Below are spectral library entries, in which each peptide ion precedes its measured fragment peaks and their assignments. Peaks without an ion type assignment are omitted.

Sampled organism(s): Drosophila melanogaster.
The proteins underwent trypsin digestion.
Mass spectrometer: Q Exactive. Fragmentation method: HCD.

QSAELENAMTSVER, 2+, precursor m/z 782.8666
398.1654 -- 37 [b4-H2O]
399.1493 -- 49 [b4-NH3]
403.2286 -- 9 [y3]
416.1755 -- 16 [b4]
490.2604 -- 25 [y4]
511.2487 -- 11 [b5-H2O]
512.2360 -- 14 [b5-NH3]
591.3077 -- 43 [y5]
640.2915 -- 9 [b6-H2O]
722.3472 -- 53 [y6]
773.8589 -- 65 [precursor-H2O++]
793.3841 -- 49 [y7]
826.3577 -- 15 [b8-NH3]
890.4030 -- 10 [y8-NH3]
907.4268 -- 96 [y8]
1018.4599 -- 13 [y9-H2O]
1019.4490 -- 16 [y9-NH3]
1036.4695 -- 100 [y9]
1149.5522 -- 62 [y10]
1278.5940 -- 31 [y11]
1349.6339 -- 34 [y12]
1436.6664 -- 11 [y13]
Certainty: 0.99

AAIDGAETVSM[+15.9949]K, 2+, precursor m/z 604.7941
102.0553 -- 28 [immonium E]
115.0869 -- 77 [a2]
129.1024 -- 100 [y1-H2O]
130.0863 -- 31 [y1-NH3]
143.0815 -- 77 [b2]
147.1127 -- 58 [y1]
244.0922 -- 20 [internal DGA]
258.1075 -- 14 [internal GAE]
286.1393 -- 15 [internal IDG]
294.1478 -- 28 [y2]
317.1831 -- 27 [y3-CH4SO]
381.1807 -- 64 [y3]
480.2471 -- 18 [y4]
517.2964 -- 21 [y5-CH4SO]
581.2957 -- 35 [y5]
710.3350 -- 21 [y6]
774.4008 -- 44 [y8-CH4SO]
838.3979 -- 59 [y8]
889.4273 -- 85 [y9-CH4SO]
953.4223 -- 72 [y9]
Certainty: 0.99

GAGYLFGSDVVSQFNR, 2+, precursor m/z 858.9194
101.0715 -- 7 [a2]
120.0810 -- 24 [immonium F]
129.0659 -- 7 [b2]
136.0758 -- 78 [immonium Y]
175.1191 -- 18 [y1]
186.0874 -- 17 [b3]
193.0972 -- 23 [internal GY-CO]
221.0917 -- 11 [internal GY]
233.1647 -- 9 [internal LF-CO]
249.1596 -- 9 [internal YL-CO]
261.1593 -- 6 [internal LF]
277.1544 -- 7 [internal YL]
289.1590 -- 12 [y2]
292.1287 -- 7 [internal AGY]
321.1557 -- 61 [a4]
334.1765 -- 9 [internal GYL]
349.1503 -- 22 [b4]
434.2401 -- 33 [a5]
436.2306 -- 11 [y3]
462.2335 -- 12 [b5]
564.2875 -- 13 [y4]
651.3206 -- 35 [y5]
750.3880 -- 23 [y6]
849.4586 -- 29 [y7]
964.4851 -- 18 [y8]
1051.5171 -- 21 [y9]
1108.5388 -- 100 [y10]
1238.5894 -- 5 [y11-NH3]
1255.6078 -- 90 [y11]
1368.6949 -- 28 [y12]
Certainty: 0.99

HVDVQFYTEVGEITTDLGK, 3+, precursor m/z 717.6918
101.0712 -- 10 [immonium Q]
102.0554 -- 31 [immonium E]
110.0716 -- 31 [immonium H]
120.0809 -- 100 [immonium F]
129.1023 -- 24 [y1-H2O]
130.0863 -- 12 [y1-NH3]
136.0756 -- 86 [immonium Y]
147.1118 -- 18 [y1]
157.0977 -- 5 [internal VG]
159.0763 -- 11 [internal GE-CO]
185.0918 -- 9 [internal TT-H2O]
187.0713 -- 18 [internal GE]
187.1079 -- 5 [y2-NH3]
187.1440 -- 4 [internal IT-CO]
203.1022 -- 4 [internal TT]
204.1341 -- 25 [y2]
209.1389 -- 13 [a2]
213.0873 -- 5 [internal TE-H2O]
215.1396 -- 16 [internal IT]
231.0974 -- 13 [internal TE]
237.1333 -- 13 [b2]
247.1074 -- 12 [internal YT-H2O]
265.1169 -- 4 [internal YT]
286.1394 -- 9 [internal EVG]
300.1554 -- 8 [internal GEI]
317.2180 -- 22 [y3]
352.1597 -- 7 [b3]
432.2421 -- 10 [y4]
451.2285 -- 16 [b4]
486.7327 -- 17 [b8-H2O++]
495.7350 -- 10 [b8++]
533.2927 -- 18 [y5]
551.2537 -- 11 [b9-H2O++]
579.2880 -- 57 [b5]
634.3402 -- 29 [y6]
726.3566 -- 53 [b6]
747.4259 -- 20 [y7]
876.4609 -- 8 [y8]
889.4130 -- 20 [b7]
933.4877 -- 54 [y9]
972.4528 -- 13 [b8-H2O]
990.4561 -- 9 [b8]
1032.5662 -- 15 [y10]
1119.4963 -- 13 [b9]
1120.5021 -- 13 [b9 isotope]
Certainty: 0.99

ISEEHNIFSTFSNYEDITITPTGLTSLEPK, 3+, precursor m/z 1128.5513
110.0714 -- 12 [immonium H]
120.0809 -- 44 [immonium F]
129.1022 -- 11 [y1-H2O]
136.0756 -- 32 [immonium Y]
147.1127 -- 11 [y1]
187.1075 -- 33 [y3++]
197.1281 -- 31 [internal IT-H2O]
199.1076 -- 11 [internal TP]
201.1233 -- 46 [b2]
215.1388 -- 21 [internal IT]
229.1182 -- 39 [internal DI]
244.1653 -- 46 [y2]
300.1577 -- 11 [internal TPT]
312.1545 -- 13 [b3-H2O]
355.1972 -- 18 [y3-H2O]
369.2122 -- 12 [internal PTGL]
408.1387 -- 18 [internal YED]
470.2610 -- 16 [internal PTGLT]
521.7939 -- 18 [y10++]
572.3188 -- 11 [y11++]
573.3254 -- 17 [y5]
596.2628 -- 15 [b5]
674.3735 -- 18 [y6]
710.3079 -- 37 [b6]
823.3953 -- 46 [b7]
835.3741 -- 16 [b14++]
970.4617 -- 32 [b8]
1042.5780 -- 100 [y10]
1140.5225 -- 14 [b10-H2O]
1143.6278 -- 98 [y11]
1256.7081 -- 28 [y12]
1357.7649 -- 47 [y13]
Certainty: 0.99